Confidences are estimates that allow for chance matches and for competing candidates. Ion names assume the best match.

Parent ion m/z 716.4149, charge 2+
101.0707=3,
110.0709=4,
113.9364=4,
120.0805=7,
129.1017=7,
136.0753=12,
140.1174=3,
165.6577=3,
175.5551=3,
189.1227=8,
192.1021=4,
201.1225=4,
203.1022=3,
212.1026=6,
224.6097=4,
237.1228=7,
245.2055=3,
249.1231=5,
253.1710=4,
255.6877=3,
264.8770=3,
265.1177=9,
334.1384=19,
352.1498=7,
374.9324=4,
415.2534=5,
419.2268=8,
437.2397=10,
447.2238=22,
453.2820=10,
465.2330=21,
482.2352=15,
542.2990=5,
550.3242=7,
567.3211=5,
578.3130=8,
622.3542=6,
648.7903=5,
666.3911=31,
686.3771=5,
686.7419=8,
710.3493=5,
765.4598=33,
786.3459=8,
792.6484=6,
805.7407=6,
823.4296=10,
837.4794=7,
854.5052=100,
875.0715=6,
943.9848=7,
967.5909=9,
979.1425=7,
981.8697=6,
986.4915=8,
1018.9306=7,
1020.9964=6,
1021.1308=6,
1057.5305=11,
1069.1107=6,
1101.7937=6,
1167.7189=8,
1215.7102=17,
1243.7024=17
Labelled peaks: 189.12 = y2 +VA; 854.51 = y8; 967.59 = y9 +I; 265.12 = b2 +YT; 352.15 = b3 +S; 465.23 = b4 +L; 578.31 = b5 +I; 1243.70 = b11; 622.35 = b11^2+; 837.48 = y8-17; 334.14 = b3-18; 447.22 = b4-18; 237.12 = a2; 437.24 = a4; 550.32 = a5; 1215.71 = a11; 201.12 = int(SL); 212.10 = int(PN); 415.25 = int(TSLI); 453.28 = int(PNLK); 567.32 = int(PNLKN); 666.39 = int(PNLKNV); 136.08 = Imm-Y
Sequence: YTSLIPNLKNVVA 0.90
Modified residues: none
Elemental formula: C66H110N16O19
Theoretical neutral mass: 1430.8133 Da
Backbone bonds with an ion: 5 of 12
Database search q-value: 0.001
Source protein: Low-density lipoprotein receptor (LDLR, P01131)
Residues: 421-433
Measured neutral mass: 1430.815 Da
Residues whose order the peaks leave open: Y1-T2, P6-V11, V12-A13

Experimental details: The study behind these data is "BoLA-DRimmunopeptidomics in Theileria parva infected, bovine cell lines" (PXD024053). The specimen is from Bos taurus. Data were acquired on peptides that had not been treated with a protease.